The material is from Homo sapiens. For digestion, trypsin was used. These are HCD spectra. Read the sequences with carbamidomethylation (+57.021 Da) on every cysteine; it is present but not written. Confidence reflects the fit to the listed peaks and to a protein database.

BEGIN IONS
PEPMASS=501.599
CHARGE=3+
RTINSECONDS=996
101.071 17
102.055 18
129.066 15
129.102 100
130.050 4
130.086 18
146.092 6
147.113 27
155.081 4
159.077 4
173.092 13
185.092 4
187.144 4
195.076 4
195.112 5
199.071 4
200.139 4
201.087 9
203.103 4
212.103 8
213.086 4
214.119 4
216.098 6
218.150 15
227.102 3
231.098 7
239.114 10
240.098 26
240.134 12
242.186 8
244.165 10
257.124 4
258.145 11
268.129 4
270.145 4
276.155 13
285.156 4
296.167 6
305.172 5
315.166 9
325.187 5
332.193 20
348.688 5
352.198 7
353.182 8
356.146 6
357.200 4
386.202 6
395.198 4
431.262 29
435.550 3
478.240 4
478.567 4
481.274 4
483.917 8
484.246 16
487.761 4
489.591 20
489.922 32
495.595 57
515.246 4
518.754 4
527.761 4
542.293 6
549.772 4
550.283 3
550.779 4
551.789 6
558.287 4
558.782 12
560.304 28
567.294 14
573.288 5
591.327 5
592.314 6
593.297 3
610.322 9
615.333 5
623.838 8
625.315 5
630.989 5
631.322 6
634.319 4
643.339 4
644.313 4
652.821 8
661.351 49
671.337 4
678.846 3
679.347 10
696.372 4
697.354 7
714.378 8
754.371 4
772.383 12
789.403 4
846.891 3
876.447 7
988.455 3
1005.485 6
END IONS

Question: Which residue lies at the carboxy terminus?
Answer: Lysine, written K.

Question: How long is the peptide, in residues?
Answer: The peptide is 13 residues long.

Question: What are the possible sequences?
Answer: QQLKESQTEVNAK (near certain)

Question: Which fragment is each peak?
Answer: 147.113 y1; 218.150 y2; 332.193 y3; 431.262 y4; 560.304 y5; 661.351 y6; 789.403 y7; 876.447 y8; 1005.485 y9; 567.294 y10^2+; 623.838 y11^2+; 257.124 b2; 714.378 b6; 678.846 b12^2+; 129.102 y1-H2O; 130.086 y1-NH3; 200.139 y2-H2O; 315.166 y3-NH3; 542.293 y5-H2O; 643.339 y6-H2O; 772.383 y7-NH3; 386.202 y7-H2O^2+; 988.455 y9-NH3; 558.287 y10-H2O^2+; 558.782 y10-NH3^2+; 679.347 y12-NH3^2+; 239.114 b2-H2O; 240.098 b2-NH3; 352.198 b3-H2O; 353.182 b3-NH3; 481.274 b4-NH3; 610.322 b5-NH3; 305.172 b5-H2O^2+; 696.372 b6-H2O; 697.354 b6-NH3; 348.688 b6-H2O^2+; 527.761 b9-H2O^2+; 634.319 b11-H2O^2+; 101.071 a1; 495.595 p-H2O^3+; 203.103 internal TE-CO; 213.086 internal TE-H2O; 214.119 internal VN; 216.098 internal SQ; 231.098 internal TE; 240.134 internal KE-H2O; 242.186 internal LK; 258.145 internal KE; 285.156 internal VNA; 102.055 E immonium